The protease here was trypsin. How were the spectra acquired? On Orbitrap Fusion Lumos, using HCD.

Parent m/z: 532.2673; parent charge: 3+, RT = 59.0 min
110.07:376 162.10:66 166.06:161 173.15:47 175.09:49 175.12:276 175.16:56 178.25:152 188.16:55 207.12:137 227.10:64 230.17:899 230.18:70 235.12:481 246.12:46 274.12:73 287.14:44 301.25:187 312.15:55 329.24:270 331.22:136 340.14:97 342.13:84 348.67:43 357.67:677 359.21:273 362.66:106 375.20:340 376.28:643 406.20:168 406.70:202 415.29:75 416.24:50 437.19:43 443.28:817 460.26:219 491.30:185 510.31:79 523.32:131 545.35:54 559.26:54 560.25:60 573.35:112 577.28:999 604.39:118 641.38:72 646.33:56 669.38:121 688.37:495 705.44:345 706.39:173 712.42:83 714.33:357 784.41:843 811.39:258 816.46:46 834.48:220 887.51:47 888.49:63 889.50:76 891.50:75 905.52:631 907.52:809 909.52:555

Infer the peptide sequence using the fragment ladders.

The precursor at m/z 532.2673 with charge 3+ has a neutral mass of 1593.780 Da.

y series (read from the C-terminus; start 19.018, water plus a proton):
y1 175.12: +156.10 = R
y3 375.20: +200.08 = a gap that could be A + E
y? 577.28: +202.08 = a gap that could be A + M, or T + T
y? 714.33: +137.05 = H
y? 811.39: +97.06 = P
From the last y ion to the whole peptide (MH+): 783.40 = an unassigned stretch

b series from the N-terminal end, starting value H+ (1.007):
b1 329.24: +328.23 = V with the terminal +229.16
b2 443.28: +114.04 = N
b4 669.38: +226.10 = a gap that could be E + P
b5 784.41: +115.03 = D

Reading, N- to C-terminus: (tmt)-VN[226.10 Da]DPH[202.08 Da][200.08 Da]R (unresolved stretches are given as masses).

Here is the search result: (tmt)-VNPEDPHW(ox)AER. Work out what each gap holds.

226.10: PE, 226.095 by calculation
202.08: W(ox), 202.074 by calculation
200.08: AE, 200.080 by calculation
The peptide's calculated mass is 1593.774 Da.

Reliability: 0.90
Explained peaks: 577.28 y4; 230.17 tag ion; 784.41 b5; 443.28 b2; 357.67 y5++; 235.12 int(PH); 110.07 imm. H; 714.33 y5; 375.20 y3; 175.12 y1; 329.24 b1; 811.39 y6; 301.25 a1; 406.20 y6++; 207.12 int(PH-CO); 669.38 b4; 340.14 int(HW(ox)); 342.13 int(PED); 415.29 a2; 274.12 int(W(ox)A); 641.38 a4; 227.10 int(PE); 560.25 y4-NH3; 312.15 int(HW(ox)-CO); 559.26 y4-H2O; 246.12 int(W(ox)A-CO); 287.14 y2-NH3; 437.19 int(PHW(ox)); 348.67 y5-H2O++